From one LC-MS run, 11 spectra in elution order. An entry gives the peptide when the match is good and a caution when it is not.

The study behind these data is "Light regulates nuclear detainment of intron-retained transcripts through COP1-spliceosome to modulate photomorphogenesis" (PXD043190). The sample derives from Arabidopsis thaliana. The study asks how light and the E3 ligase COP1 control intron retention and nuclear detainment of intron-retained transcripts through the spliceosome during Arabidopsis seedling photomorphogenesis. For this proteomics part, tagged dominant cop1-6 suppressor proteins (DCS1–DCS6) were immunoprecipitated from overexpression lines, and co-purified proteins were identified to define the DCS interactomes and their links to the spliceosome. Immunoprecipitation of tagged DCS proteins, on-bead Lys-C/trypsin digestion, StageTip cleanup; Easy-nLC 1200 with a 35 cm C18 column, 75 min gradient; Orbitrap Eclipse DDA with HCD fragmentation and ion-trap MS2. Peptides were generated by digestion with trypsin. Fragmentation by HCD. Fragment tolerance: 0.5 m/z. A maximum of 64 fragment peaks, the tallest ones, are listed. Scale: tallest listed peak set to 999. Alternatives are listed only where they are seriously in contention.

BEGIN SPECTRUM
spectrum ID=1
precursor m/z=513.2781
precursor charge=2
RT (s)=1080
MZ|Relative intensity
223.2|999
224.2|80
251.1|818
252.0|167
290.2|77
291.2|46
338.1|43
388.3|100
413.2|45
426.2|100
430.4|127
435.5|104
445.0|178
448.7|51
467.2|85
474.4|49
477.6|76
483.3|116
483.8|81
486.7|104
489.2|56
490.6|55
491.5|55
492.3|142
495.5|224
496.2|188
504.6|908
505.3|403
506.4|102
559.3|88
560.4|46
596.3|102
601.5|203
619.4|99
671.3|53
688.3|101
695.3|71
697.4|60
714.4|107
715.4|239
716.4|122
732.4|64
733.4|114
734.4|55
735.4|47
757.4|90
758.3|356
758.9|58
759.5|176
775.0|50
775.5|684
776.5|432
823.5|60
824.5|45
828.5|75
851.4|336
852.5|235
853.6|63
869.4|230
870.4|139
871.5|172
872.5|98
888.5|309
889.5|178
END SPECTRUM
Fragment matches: 430.4 (y3); 559.3 (y4); 688.3 (y5); 775.5 (y6); 388.3 (y6^2); 888.5 (y7); 445.0 (y7^2); 251.1 (b2); 338.1 (b3); 467.2 (b4); 596.3 (b5); 695.3 (b6); 851.4 (b7); 413.2 (y3-NH3); 671.3 (y5-NH3); 757.4 (y6-H2O); 758.3 (y6-NH3); 871.5 (y7-NH3); 223.2 (a2); 823.5 (a7); 504.6 (prec-H2O^2); 776.5 (y6 13C); 852.5 (b7 13C); 872.5 (y7-NH3 13C); 889.5 (y7 13C)
Possible sequences:
  HLSEEVRR (prob. 99%)
Monoisotopic mass: 1024.5414 Da; Stretches of unproven order: none

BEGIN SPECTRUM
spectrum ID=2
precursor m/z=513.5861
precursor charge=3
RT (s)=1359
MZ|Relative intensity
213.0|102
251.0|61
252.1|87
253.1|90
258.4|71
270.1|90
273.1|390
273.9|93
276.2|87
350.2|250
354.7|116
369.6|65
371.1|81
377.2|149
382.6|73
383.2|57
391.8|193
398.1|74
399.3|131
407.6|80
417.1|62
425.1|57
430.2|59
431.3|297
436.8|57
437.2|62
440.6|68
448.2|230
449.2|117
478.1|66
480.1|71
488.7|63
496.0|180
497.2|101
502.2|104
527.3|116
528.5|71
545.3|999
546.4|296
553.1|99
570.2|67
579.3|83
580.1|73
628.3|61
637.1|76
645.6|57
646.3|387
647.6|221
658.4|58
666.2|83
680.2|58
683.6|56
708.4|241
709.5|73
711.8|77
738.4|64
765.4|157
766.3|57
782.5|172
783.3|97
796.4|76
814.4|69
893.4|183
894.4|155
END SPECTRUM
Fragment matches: 276.2 (y2); 377.2 (y3); 448.2 (y4); 545.3 (y5); 273.1 (y5^2); 646.3 (y6); 213.0 (b2); 350.2 (b3); 579.3 (b6); 708.4 (b7); 354.7 (b7^2); 765.4 (b8); 383.2 (b8^2); 893.4 (b9); 527.3 (y5-H2O); 628.3 (y6-H2O); 814.4 (y8-NH3); 709.5 (b7 13C); 766.3 (b8 13C)
Possible sequences:
  VIHN[+0.9840]GGEGQTPATEK (prob. 90%)
Monoisotopic mass: 1537.7373 Da; Stretches of unproven order: V1-I2, N4-G6, E14-K15

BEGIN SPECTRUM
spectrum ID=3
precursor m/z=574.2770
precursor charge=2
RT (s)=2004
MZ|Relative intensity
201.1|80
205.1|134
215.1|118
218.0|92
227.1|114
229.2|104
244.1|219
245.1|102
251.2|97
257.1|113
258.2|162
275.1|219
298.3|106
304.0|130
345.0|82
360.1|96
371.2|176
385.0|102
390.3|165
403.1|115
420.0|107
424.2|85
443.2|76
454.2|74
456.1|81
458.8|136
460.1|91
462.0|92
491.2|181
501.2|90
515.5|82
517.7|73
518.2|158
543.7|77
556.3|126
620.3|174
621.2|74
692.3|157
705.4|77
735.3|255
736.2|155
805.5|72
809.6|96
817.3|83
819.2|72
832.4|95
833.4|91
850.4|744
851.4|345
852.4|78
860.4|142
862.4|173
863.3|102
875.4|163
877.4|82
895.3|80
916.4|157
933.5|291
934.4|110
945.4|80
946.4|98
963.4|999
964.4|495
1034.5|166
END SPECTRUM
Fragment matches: 275.1 (y2); 390.3 (y3); 491.2 (y4); 620.3 (y5); 735.3 (y6); 850.4 (y7); 963.4 (y8); 298.3 (b3); 257.1 (y2-H2O); 258.2 (y2-NH3); 945.4 (y8-H2O); 946.4 (y8-NH3); 621.2 (y5 13C); 736.2 (y6 13C); 851.4 (y7 13C); 964.4 (y8 13C)
Possible sequences:
  ALLDDETDQK (prob. 99%)
Monoisotopic mass: 1146.5404 Da; Stretches of unproven order: A1-L2, Q9-K10

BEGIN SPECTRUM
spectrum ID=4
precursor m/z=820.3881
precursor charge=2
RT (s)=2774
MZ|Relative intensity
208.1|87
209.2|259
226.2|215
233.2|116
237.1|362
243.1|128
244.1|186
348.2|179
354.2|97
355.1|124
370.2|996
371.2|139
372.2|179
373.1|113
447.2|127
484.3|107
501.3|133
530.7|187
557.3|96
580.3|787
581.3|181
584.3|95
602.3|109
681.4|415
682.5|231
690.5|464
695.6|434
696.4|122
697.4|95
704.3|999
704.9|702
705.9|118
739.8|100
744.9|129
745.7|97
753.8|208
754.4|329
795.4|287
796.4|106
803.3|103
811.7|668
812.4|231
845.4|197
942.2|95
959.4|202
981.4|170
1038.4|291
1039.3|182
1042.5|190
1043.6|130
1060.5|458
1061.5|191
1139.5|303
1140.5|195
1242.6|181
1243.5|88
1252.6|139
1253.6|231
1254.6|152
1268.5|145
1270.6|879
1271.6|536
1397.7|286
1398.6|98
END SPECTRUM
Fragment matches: 233.2 (y2); 370.2 (y3); 580.3 (y5); 681.4 (y6); 795.4 (y7); 981.4 (y8); 1038.4 (y9); 1139.5 (y10); 1268.5 (y11); 1397.7 (y12); 243.1 (b2); 372.2 (b3); 501.3 (b4); 602.3 (b5); 845.4 (b7); 959.4 (b8); 1060.5 (b9); 1270.6 (b11); 704.3 (b12^2); 690.5 (y12-H2O^2); 226.2 (b2-NH3); 354.2 (b3-H2O); 355.1 (b3-NH3); 484.3 (b4-NH3); 584.3 (b5-H2O); 1042.5 (b9-H2O); 1252.6 (b11-H2O); 1253.6 (b11-NH3); 1242.6 (a11); 811.7 (prec-H2O^2); 371.2 (y3 13C); 581.3 (y5 13C); 682.5 (y6 13C); 796.4 (y7 13C); 1039.3 (y9 13C); 1043.6 (b9-H2O 13C); 1061.5 (b9 13C); 1254.6 (b11-NH3 13C); 1271.6 (b11 13C); 1398.6 (y12 13C)
Possible sequences:
  KNEETGWNTPIHVD (prob. 99%)
Monoisotopic mass: 1638.7638 Da; Stretches of unproven order: K1-N2, P10-I11, V13-D14

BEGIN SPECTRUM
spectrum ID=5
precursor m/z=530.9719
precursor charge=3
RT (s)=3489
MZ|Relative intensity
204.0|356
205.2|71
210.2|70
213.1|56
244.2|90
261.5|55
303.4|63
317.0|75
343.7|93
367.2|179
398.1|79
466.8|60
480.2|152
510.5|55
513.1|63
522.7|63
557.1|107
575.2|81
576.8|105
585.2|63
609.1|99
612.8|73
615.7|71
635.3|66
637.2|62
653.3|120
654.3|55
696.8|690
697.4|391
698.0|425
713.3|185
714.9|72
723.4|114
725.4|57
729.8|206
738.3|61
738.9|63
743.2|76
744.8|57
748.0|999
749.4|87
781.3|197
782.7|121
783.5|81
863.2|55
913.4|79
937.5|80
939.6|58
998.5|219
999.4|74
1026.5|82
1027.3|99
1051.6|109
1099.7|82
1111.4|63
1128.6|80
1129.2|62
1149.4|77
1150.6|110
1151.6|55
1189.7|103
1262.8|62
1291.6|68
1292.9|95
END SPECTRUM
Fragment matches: 204.0 (y2); 367.2 (y3); 480.2 (y4); 781.3 (y7); 937.5 (y8); 575.2 (y10^2); 653.3 (y12^2); 696.8 (y13^2); 1111.4 (b11); 612.8 (b12^2); 723.4 (b14^2)
Possible sequences:
  PTSGVVLRPGFIYGK (prob. 99%)
Monoisotopic mass: 1589.8930 Da; Stretches of unproven order: P1-T2, G4-V5, V6-L7, P9-F11

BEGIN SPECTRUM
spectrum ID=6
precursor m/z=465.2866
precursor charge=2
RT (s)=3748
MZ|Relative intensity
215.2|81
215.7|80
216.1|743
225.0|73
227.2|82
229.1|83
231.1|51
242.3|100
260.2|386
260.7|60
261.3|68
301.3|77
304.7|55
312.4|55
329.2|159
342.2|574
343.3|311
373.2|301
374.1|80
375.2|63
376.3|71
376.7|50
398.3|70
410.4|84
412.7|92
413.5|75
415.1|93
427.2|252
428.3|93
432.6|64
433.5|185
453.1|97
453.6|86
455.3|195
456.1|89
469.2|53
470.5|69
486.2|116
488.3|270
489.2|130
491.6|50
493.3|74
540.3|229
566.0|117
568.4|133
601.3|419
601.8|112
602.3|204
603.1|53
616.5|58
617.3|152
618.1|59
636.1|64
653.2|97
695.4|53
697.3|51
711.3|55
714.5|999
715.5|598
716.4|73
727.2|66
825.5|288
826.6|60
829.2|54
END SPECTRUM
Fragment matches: 260.2 (y2); 373.2 (y3); 488.3 (y4); 601.3 (y5); 714.5 (y6); 216.1 (b2); 329.2 (b3); 825.5 (y7-NH3); 540.3 (b5-NH3); 374.1 (y3 13C); 715.5 (y6 13C); 826.6 (y7-NH3 13C)
Possible sequences:
  SQLLDILK (prob. 99%)
Monoisotopic mass: 928.5593 Da; Stretches of unproven order: S1-Q2, L7-K8

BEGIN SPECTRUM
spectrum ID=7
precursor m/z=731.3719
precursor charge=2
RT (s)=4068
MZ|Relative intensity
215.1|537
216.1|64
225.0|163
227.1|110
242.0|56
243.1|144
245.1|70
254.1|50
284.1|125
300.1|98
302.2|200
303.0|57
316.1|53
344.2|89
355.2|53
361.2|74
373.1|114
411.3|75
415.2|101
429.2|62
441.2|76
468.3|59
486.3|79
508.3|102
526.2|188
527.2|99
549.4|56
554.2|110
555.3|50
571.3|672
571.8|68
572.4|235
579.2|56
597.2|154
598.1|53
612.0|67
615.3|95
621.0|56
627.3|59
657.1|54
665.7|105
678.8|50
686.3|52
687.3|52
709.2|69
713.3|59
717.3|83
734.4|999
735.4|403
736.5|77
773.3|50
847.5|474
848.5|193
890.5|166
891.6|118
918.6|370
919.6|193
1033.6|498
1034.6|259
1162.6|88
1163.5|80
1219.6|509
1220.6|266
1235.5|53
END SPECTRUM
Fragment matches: 361.2 (y2); 571.3 (y4); 734.4 (y5); 847.5 (y6); 918.6 (y7); 1033.6 (y8); 1162.6 (y9); 1219.6 (y10); 243.1 (b2); 300.1 (b3); 429.2 (b4); 615.3 (b6); 344.2 (y2-NH3); 554.2 (y4-NH3); 717.3 (y5-NH3); 508.3 (y8-H2O^2); 225.0 (b2-H2O); 411.3 (b4-H2O); 526.2 (b5-H2O); 597.2 (b6-H2O); 215.1 (a2); 555.3 (y4-NH3 13C); 598.1 (b6-H2O 13C); 735.4 (y5 13C); 848.5 (y6 13C); 919.6 (y7 13C); 1034.6 (y8 13C); 1163.5 (y9 13C); 1220.6 (y10 13C)
Possible sequences:
  ELGEDAIYPIWR (prob. 99%)
Monoisotopic mass: 1460.7300 Da; Stretches of unproven order: E1-L2, P9-I10, W11-R12

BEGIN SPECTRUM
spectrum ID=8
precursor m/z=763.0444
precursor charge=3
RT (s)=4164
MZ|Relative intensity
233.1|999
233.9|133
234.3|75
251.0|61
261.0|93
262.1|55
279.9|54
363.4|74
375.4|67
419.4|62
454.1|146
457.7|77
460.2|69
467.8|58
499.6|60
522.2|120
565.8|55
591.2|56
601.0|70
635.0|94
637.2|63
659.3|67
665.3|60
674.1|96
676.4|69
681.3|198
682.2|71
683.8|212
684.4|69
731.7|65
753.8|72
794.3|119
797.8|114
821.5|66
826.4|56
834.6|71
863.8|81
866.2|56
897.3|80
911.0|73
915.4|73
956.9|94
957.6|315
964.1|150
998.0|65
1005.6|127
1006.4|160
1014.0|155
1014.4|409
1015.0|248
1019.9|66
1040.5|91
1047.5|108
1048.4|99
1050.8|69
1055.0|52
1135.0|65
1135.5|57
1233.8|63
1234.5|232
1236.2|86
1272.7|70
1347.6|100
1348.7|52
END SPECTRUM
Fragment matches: 522.2 (y4); 637.2 (y5); 821.5 (y7); 1047.5 (y9); 674.1 (y12^2); 863.8 (y15^2); 1014.4 (y18^2); 261.0 (b2); 1135.5 (b10-H2O); 233.1 (a2); 797.8 (y14-NH3^2 or y14-H2O^2); 956.9 (y17^2 or b17^2)
Possible sequences:
  FINADN[+0.9840]QHLVSPEAIDFLDK (prob. 70%)
  FIN[+0.9840]ADNQHLVSPEAIDFLDK (prob. 15%)
  something unlisted (prob. 15%)

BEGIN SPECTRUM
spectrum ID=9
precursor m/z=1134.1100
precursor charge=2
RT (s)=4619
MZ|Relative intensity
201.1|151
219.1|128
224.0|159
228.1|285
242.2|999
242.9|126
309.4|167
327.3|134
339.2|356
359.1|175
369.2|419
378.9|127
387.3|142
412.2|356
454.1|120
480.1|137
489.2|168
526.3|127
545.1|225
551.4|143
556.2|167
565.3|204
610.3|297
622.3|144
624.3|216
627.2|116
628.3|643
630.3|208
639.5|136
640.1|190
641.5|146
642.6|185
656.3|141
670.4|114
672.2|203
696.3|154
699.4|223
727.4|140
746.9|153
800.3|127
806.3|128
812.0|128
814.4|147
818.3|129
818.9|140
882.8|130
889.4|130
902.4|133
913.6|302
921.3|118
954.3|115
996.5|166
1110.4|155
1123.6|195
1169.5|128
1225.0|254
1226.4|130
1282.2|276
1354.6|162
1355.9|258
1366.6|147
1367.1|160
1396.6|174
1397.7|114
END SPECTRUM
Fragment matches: 359.1 (y3); 1354.6 (y13); 242.2 (b3); 412.2 (b5); 628.3 (b7); 913.6 (b10); 1123.6 (b12); 610.3 (b7-H2O); 327.3 (a4)
Possible sequences:
  AAVIGDTIGDPLKDTSGPSLNIL (prob. 85%)
  something unlisted (prob. 15%)
Monoisotopic mass: 2266.2056 Da; Stretches of unproven order: A1-V3, I4-G5, D6-T7, I8-D10, P11-L12, K13-L20, N21-L23

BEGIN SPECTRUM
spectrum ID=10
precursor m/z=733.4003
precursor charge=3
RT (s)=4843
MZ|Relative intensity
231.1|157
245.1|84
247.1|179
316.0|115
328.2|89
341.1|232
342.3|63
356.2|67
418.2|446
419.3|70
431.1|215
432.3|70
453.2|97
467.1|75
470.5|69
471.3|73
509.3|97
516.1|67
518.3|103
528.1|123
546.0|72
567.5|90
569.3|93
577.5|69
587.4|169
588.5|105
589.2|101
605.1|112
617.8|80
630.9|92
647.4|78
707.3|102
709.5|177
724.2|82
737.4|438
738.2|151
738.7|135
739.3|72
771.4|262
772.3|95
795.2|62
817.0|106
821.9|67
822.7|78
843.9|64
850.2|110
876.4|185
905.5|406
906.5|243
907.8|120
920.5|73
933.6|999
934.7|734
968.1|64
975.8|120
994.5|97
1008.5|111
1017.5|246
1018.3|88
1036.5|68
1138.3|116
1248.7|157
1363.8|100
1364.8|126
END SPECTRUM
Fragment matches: 231.1 (y2); 1364.8 (y13); 470.5 (b4); 567.5 (b5); 737.4 (b7); 418.2 (b8^2); 933.6 (b9); 516.1 (b10^2); 589.2 (b11^2); 1248.7 (b12); 1363.8 (b13); 795.2 (b16^2); 453.2 (b4-NH3); 709.5 (a7); 905.5 (a9); 934.7 (b9 13C)
Possible sequences:
  ILSRPGIPVPFADPAGDYTVL (prob. 99%)
Monoisotopic mass: 2197.1783 Da; Stretches of unproven order: I1-R4, G6-I7, P14-G16, D17-T19, V20-L21

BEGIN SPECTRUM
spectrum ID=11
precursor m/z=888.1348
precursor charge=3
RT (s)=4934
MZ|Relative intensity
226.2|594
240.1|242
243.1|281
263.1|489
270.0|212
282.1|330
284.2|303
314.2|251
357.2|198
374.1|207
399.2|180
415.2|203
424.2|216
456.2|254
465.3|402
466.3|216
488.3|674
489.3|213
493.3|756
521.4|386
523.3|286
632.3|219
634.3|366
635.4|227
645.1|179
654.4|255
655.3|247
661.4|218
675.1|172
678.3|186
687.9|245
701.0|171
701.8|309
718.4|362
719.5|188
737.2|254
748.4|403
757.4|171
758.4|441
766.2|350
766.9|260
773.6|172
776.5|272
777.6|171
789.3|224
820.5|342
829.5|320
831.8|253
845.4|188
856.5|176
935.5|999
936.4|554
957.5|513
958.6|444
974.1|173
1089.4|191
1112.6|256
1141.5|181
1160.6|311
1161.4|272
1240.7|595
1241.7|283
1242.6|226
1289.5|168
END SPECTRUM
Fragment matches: 263.1 (y2); 488.3 (y5); 789.3 (y8); 1141.5 (y12); 284.2 (b3); 523.3 (b6); 748.4 (b9); 1112.6 (b13); 1240.7 (b14); 718.4 (y7 or b16^2); 845.4 (b10 or b19^2); 489.3 (y5 13C); 1241.7 (b14 13C)
Possible sequences:
  ALVPAAGPAPPVAQPPSPAALADDPGAML (prob. 90%)
Monoisotopic mass: 2661.3836 Da; Stretches of unproven order: A1-V3, P4-A6, G7-A9, P10-A13, P15-S17, P18-L21, A22-D24, P25-A27, M28-L29